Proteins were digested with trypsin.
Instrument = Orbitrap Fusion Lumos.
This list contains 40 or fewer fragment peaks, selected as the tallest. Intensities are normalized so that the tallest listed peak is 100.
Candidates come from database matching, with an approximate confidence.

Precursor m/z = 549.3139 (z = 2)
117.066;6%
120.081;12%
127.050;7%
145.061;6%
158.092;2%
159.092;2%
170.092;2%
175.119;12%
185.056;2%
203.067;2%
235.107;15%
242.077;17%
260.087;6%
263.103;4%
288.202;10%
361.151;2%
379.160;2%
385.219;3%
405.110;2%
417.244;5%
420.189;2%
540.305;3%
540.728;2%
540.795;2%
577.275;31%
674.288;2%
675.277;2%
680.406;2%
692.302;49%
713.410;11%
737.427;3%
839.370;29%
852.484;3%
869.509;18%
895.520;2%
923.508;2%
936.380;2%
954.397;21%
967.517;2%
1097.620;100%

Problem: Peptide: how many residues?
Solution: The peptide is 9 residues long.

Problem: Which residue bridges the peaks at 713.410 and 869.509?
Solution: The gap amounts to 156.099; the matching residue is arginine (R) at residue mass 156.101.

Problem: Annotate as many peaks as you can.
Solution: 175.119 y1 +R | 713.410 y6 | 869.509 y7 +R | 385.219 b3 +LDR | 680.406 b6 +PVV | 737.427 b7 +G | 923.508 b8 +W | 158.092 y1-NH3 | 852.484 y7-NH3 | 967.517 y8-NH3 | 895.520 a8 | 540.305 precursor-H2O++ | 540.795 precursor-NH3++ | 1097.620 precursor | 159.092 imm(W)

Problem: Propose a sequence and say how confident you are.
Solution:
1. LDRPVVGWR	firm